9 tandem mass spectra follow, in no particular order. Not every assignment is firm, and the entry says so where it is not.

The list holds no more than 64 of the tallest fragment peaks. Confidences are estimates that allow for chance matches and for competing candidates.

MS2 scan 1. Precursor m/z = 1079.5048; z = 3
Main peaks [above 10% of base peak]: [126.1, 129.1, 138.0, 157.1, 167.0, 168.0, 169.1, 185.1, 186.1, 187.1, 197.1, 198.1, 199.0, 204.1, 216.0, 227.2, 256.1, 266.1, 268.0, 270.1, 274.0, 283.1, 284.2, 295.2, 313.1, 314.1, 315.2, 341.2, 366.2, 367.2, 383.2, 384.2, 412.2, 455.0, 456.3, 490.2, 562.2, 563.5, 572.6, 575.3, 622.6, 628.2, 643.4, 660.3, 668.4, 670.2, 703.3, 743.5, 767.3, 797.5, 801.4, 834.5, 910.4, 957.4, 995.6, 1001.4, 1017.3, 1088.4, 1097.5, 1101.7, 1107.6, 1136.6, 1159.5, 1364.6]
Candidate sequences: no reliable match

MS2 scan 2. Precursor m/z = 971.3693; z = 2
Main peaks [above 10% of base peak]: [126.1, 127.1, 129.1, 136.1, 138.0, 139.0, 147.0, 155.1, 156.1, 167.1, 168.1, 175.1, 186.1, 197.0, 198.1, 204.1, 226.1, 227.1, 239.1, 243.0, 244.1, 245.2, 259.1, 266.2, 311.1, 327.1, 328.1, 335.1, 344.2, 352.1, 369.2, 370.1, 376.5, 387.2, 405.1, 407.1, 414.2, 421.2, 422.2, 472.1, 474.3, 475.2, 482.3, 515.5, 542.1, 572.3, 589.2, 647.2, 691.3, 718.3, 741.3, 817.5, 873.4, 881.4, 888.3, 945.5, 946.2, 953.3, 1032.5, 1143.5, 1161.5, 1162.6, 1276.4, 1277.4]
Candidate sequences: {"GPSS(+79.97)QEDESGGLEDSPDR": "low", "GPS(+79.97)SQEDESGGLEDSPDR": "low"}
Annotated peaks (top candidate): 127.1 = a(2) | 155.1 = b(2) | 175.1 = y(1) | 311.1 = b(4)-H3PO4 | 369.2 = y(3)-H2O | 387.2 = y(3) | 474.3 = y(4) | 475.2 = y(4) iso1 | 572.3 = y(5)-NH3 or y(11)-H2O++ | 589.2 = y(5) | 718.3 = y(6) | 888.3 = y(8) | 945.5 = y(9) | 1032.5 = y(10) | 1143.5 = y(11)-H2O | 1161.5 = y(11) | 1276.4 = y(12) | 1277.4 = y(12) iso1

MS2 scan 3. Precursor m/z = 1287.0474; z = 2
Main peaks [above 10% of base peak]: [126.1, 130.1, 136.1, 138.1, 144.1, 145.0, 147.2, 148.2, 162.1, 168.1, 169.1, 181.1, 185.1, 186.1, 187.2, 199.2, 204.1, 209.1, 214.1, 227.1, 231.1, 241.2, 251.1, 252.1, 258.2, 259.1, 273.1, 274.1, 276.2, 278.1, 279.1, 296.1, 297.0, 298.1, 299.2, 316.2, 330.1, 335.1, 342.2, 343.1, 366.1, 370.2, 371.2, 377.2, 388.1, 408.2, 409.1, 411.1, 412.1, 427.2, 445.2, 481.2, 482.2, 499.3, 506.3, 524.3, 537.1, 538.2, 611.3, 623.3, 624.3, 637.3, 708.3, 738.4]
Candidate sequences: no peptide assigned

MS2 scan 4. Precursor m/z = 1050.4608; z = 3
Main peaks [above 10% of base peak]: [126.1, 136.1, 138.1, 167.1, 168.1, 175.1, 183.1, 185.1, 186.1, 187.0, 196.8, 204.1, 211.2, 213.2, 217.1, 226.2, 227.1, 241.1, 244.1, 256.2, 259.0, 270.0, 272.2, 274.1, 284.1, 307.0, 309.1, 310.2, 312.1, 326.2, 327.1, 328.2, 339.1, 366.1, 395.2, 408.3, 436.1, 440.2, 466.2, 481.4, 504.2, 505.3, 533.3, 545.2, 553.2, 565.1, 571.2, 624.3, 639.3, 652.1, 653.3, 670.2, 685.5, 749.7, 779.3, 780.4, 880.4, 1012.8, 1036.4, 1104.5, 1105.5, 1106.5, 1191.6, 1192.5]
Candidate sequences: no peptide assigned

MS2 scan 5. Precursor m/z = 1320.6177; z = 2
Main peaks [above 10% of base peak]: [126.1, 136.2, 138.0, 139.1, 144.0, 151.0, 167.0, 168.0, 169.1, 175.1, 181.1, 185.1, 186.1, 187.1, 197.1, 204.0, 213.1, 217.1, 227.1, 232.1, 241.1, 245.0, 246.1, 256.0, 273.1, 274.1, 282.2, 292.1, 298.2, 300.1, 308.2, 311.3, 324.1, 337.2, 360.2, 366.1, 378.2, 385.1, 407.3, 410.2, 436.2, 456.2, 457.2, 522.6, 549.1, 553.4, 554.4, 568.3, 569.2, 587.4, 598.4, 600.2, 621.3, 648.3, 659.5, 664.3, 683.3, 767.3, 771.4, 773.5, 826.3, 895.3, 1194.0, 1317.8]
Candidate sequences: no peptide assigned

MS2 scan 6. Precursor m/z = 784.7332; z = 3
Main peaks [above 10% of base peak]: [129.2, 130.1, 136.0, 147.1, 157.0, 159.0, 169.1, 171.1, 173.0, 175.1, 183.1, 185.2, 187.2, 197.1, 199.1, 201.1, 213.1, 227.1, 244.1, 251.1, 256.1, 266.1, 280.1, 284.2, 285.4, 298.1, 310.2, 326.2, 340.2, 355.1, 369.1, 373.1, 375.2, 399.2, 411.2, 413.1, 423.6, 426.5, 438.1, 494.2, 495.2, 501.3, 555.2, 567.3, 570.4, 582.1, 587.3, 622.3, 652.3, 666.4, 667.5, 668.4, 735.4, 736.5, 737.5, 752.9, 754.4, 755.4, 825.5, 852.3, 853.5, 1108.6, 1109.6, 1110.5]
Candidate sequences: unidentified

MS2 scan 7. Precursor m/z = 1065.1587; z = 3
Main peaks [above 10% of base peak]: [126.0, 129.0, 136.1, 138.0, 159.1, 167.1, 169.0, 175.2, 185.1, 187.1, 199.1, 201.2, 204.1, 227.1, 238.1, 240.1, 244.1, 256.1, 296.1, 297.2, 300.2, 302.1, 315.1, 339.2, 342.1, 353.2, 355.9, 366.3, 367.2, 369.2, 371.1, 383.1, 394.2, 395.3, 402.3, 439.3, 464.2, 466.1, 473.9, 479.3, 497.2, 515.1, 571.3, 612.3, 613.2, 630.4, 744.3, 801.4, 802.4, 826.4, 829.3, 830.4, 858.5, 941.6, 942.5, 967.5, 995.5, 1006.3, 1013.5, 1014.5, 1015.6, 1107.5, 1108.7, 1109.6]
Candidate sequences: unassigned

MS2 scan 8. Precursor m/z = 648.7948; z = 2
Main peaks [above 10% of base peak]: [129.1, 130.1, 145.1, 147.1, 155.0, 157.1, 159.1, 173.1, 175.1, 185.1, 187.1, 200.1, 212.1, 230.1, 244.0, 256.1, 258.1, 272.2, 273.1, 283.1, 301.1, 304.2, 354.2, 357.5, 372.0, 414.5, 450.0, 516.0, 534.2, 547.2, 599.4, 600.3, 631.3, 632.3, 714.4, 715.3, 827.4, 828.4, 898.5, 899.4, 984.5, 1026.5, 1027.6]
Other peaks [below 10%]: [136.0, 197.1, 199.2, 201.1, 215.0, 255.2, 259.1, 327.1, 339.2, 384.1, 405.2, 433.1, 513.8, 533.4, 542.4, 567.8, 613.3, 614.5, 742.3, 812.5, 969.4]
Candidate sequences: {"ATGAALT(+79.97)PTEER": "high"}
Modified residues: phosphorylation on T7; Intensity explained: 60%; Order taken from the database: A1-T2, A5-L6
Annotated peaks: 145.1 = a(2) | 155.0 = b(2)-H2O | 157.1 = y(1)-H2O | 173.1 = b(2) | 175.1 = y(1) | 212.1 = b(3)-H2O | 230.1 = b(3) | 273.1 = a(4) | 283.1 = b(4)-H2O | 301.1 = b(4) | 304.2 = y(2) | 354.2 = b(5)-H2O | 433.1 = y(3) | 534.2 = y(4) | 613.3 = y(5)-H2O or y(11)++ | 631.3 = y(5) | 632.3 = y(5) iso1 | 714.4 = y(6)-H3PO4 | 715.3 = y(6)-H3PO4 iso1 | 812.5 = y(6) | 827.4 = y(7)-H3PO4 | 828.4 = y(7)-H3PO4 iso1 | 898.5 = y(8)-H3PO4 | 899.4 = y(8)-H3PO4 iso1 | 969.4 = y(9)-H3PO4 | 1026.5 = y(10)-H3PO4 | 1027.6 = y(10)-H3PO4 iso1

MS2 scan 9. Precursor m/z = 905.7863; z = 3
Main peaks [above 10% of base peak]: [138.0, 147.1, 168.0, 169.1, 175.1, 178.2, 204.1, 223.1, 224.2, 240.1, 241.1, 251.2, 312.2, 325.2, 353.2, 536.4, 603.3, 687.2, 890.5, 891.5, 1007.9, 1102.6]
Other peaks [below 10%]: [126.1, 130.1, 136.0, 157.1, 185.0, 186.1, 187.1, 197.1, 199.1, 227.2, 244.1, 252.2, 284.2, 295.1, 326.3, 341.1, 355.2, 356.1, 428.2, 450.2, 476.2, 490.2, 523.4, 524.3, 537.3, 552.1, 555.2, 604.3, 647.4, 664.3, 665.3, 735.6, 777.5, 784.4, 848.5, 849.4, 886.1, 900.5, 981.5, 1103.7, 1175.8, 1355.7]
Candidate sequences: no peptide assigned

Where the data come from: The sample under study is from Mus musculus. Recorded on Orbitrap Fusion Lumos. Fragment tolerance: 0.5 m/z.